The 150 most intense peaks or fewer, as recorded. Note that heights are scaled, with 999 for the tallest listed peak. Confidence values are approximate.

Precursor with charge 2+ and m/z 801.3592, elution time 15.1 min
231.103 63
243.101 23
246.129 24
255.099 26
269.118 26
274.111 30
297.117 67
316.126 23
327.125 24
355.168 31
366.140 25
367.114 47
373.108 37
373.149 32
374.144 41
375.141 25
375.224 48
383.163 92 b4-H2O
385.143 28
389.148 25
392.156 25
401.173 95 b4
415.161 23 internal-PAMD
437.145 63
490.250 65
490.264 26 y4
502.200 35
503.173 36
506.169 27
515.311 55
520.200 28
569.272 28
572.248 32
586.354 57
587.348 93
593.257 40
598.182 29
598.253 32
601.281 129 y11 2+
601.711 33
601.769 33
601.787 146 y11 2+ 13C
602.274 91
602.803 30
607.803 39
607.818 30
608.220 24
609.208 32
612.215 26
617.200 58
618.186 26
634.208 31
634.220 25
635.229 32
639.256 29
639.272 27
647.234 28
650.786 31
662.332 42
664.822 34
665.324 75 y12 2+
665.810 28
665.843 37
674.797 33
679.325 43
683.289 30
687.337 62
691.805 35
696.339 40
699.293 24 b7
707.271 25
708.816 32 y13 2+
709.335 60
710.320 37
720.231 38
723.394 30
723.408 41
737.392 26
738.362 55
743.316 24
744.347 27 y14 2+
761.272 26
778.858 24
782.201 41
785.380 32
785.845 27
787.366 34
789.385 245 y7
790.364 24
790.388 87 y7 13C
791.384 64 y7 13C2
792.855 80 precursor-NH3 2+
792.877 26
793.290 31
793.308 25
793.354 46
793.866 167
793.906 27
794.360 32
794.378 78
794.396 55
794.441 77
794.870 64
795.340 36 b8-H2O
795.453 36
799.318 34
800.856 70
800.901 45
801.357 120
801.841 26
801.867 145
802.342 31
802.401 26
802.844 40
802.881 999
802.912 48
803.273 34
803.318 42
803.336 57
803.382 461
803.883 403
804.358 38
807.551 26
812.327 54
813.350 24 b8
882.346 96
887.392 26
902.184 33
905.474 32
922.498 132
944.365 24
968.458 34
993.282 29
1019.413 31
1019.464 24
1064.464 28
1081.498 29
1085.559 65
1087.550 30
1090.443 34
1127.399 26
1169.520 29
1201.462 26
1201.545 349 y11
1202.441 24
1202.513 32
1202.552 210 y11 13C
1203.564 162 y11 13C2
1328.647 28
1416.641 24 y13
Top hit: NASQPSNNPAMDSLR, probability 90%
Modified residues: none | Elemental formula: C63H104N22O25S | Precursor error: -14.1 ppm | Matched intensity: 22% | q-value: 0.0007 | Observed mass: 1600.704 Da

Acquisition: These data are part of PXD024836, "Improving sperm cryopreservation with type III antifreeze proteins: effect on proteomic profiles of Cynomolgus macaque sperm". The digesting enzyme was trypsin. The measurements were made on timsTOF Pro.